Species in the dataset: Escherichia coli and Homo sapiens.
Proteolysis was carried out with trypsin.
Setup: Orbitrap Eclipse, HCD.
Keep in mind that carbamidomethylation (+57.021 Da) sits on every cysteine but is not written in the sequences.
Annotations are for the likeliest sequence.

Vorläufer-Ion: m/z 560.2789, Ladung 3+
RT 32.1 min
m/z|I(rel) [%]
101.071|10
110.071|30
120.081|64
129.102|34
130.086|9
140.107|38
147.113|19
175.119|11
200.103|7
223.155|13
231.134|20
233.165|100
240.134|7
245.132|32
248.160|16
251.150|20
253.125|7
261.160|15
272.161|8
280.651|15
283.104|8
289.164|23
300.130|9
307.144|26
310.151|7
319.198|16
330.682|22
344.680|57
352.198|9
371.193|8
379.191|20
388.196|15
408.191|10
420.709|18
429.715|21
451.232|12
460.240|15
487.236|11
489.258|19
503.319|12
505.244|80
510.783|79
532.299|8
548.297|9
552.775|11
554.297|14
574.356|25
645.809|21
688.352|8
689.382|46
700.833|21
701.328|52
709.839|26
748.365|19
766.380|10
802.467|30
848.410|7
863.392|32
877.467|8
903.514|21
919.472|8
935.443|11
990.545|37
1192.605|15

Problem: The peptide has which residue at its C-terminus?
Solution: Lysine (K)

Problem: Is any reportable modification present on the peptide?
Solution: Yes. What should be reported: deamidation on N8.

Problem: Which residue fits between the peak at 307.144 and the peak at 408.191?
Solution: Subtraction gives 101.047, which matches the residue mass of threonine (T) (101.048).

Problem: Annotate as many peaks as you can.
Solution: [(101.071, "imm. Q"), (120.081, "imm. F"), (129.102, "y1-H2O"), (130.086, "y1-NH3"), (147.113, "y1"), (233.165, "a2"), (253.125, "y4++"), (261.160, "b2"), (300.130, "QGN internal"), (307.144, "y2"), (408.191, "y3"), (487.236, "y4-H2O"), (505.244, "y4"), (645.809, "y12++"), (700.833, "y13-H2O++"), (701.328, "y13-NH3++"), (709.839, "y13++"), (748.365, "y7"), (766.380, "y14++"), (863.392, "y8")]

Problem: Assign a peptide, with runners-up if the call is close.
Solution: FIQGNQKN(deam)GSVPTCK
Reliability: very high
Competing matches: none found

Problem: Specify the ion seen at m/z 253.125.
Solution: Identity of m/z 253.125: y4++ - the last 4 residues (PTCK), charge 2+.

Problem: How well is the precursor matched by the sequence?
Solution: m/z calculated: 560.2788. Resulting error: +0.2 ppm.